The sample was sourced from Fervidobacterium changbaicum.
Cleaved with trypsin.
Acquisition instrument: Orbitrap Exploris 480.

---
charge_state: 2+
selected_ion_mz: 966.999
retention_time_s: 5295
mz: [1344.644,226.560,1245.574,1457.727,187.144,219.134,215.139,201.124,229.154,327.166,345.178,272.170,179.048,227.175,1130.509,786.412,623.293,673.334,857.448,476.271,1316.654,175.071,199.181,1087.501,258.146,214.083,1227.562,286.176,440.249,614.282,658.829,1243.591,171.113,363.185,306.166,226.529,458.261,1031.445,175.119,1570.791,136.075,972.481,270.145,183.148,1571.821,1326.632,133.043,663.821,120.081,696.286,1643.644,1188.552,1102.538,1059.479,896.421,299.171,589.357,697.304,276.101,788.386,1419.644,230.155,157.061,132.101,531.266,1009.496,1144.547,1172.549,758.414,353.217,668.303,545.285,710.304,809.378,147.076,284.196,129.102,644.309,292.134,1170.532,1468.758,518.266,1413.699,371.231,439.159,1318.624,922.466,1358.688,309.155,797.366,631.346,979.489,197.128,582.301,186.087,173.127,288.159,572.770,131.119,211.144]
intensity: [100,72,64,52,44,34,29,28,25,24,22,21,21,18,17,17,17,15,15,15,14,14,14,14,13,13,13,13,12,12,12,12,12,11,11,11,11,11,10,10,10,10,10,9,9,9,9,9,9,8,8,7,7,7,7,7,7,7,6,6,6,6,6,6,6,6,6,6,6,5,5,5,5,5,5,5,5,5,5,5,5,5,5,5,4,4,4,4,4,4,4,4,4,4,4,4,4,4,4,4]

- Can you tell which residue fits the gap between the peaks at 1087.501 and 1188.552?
  The gap equals 101.051 and corresponds to threonine (T), which has a residue mass of 101.048.

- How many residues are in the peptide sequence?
  Peptide length = 19 residues.

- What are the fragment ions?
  [(132.101, "y1 +L"), (219.134, "y2 +S"), (306.166, "y3 +S"), (363.185, "y4 +G"), (476.271, "y5 +L"), (589.357, "y6 +L"), (215.139, "b2 +TI"), (286.176, "b3 +A"), (786.412, "b7"), (857.448, "b8 +A"), (972.481, "b9 +D"), (1087.501, "b10 +D"), (1188.552, "b11 +T"), (1245.574, "b12 +G"), (623.293, "b12++"), (1344.644, "b13 +V"), (1457.727, "b14 +L"), (1570.791, "b15 +L"), (201.124, "y2-H2O"), (288.159, "y3-H2O"), (345.178, "y4-H2O"), (458.261, "y5-H2O"), (197.128, "b2-H2O"), (518.266, "b5-H2O"), (631.346, "b6-H2O"), (1170.532, "b11-H2O"), (1227.562, "b12-H2O"), (614.282, "b12-H2O++"), (1326.632, "b13-H2O"), (663.821, "b13-H2O++"), (187.144, "a2"), (758.414, "a7"), (1316.654, "a13"), (147.076, "SS-CO internal"), (157.061, "SS-H2O internal"), (171.113, "LG internal"), (175.071, "SS internal"), (199.181, "LL-CO internal"), (227.175, "LL internal"), (258.146, "TGV internal"), (284.196, "LLG internal"), (371.231, "TGVL internal"), (439.159, "HADD internal"), (136.075, "immonium Y")]

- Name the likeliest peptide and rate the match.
  TIAYSIHADDTGVLLGSSL
Probability: 99%
Lower-ranked matches: none

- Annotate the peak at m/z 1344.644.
  Ion: b13. m/z: 1344.644. Corresponds to the first 13 residues (TIAYSIHADDTGV), charge 1+.

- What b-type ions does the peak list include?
  b2, b3, b7, b8, b9, b10, b11, b12, b13, b14 and b15.

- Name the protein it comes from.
  Ig-like domain (Group 3) (CBS1_04245, A0ABX5QRR5), residues 623 to 641.